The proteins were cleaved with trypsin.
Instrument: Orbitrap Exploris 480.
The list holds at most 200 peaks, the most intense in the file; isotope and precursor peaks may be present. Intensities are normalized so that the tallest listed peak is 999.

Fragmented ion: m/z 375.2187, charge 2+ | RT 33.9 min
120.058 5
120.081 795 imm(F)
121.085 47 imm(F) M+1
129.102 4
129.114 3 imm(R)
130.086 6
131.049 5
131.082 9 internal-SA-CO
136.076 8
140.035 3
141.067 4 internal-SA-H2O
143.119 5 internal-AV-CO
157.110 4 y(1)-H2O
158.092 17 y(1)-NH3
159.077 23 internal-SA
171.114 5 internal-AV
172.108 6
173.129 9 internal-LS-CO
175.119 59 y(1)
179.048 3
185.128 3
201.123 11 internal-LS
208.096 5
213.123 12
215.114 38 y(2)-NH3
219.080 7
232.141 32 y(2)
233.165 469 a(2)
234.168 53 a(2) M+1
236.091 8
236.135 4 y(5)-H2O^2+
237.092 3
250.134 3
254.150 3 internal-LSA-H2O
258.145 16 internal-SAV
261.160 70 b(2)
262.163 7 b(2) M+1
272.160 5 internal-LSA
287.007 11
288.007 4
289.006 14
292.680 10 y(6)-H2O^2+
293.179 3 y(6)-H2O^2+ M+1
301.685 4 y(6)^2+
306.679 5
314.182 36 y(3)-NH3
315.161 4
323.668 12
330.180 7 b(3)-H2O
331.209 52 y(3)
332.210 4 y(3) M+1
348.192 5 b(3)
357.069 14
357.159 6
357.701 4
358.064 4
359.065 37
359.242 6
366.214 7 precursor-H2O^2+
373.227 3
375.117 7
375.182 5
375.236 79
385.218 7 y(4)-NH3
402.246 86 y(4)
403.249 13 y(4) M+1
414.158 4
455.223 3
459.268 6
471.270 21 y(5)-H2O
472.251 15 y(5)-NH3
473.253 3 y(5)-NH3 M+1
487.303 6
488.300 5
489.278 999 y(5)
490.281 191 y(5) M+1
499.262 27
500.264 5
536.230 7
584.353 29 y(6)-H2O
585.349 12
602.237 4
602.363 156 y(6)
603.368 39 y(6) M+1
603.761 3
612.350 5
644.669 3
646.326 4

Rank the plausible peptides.
FLSAVGR (99%)

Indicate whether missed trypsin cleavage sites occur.
Zero missed sites.

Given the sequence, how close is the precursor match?
-0.4 ppm, based on a calculated m/z of 375.2189.